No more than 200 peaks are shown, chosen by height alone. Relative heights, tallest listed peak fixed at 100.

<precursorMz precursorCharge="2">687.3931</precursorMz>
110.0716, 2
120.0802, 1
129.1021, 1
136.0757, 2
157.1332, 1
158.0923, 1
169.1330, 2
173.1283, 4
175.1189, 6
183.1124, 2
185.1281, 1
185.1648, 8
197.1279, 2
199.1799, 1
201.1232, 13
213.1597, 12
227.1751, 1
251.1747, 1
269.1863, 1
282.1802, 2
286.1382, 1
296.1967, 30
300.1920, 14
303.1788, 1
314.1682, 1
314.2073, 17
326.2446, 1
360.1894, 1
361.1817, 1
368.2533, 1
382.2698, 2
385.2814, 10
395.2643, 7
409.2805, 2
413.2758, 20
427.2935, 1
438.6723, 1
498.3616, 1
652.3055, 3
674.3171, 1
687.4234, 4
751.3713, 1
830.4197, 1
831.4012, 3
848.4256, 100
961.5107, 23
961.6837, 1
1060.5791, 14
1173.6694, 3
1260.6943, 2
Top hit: ISIVIPVYQGER, almost certain, 99%
Elemental formula: C63H104N16O18; Calculated mass: 1372.7715 Da; Precursor error: +0.1 ppm; Matched intensity: 93%; Residues whose order the peaks leave open: Y8-Q9, G10-E11
Labelled peaks:
ion	m/z
imm Y	136.0757
y1-NH3	158.0923
PV-CO internal	169.1330
a2	173.1283
y1	175.1189
b2-H2O	183.1124
IV-CO internal	185.1648
PV internal	197.1279
b2	201.1232
IV internal	213.1597
SIV-H2O internal	282.1802
b3-H2O	296.1967
SIV internal	300.1920
b3	314.2073
IVI internal	326.2446
PVY internal	360.1894
y3	361.1817
a4	385.2814
b4-H2O	395.2643
VIPV internal	409.2805
b4	413.2758
y5	652.3055
PVYQGE internal	674.3171
y6	751.3713
y7-H2O	830.4197
y7-NH3	831.4012
y7	848.4256
y8	961.5107
y9	1060.5791
y10	1173.6694
y11	1260.6943

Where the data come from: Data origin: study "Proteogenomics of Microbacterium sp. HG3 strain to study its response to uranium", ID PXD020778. Sample source (organism): Microbacterium sp. Recorded for this sample: strain: HG3. Proteins were digested with trypsin. The experiment used Q Exactive HF as its mass spectrometer.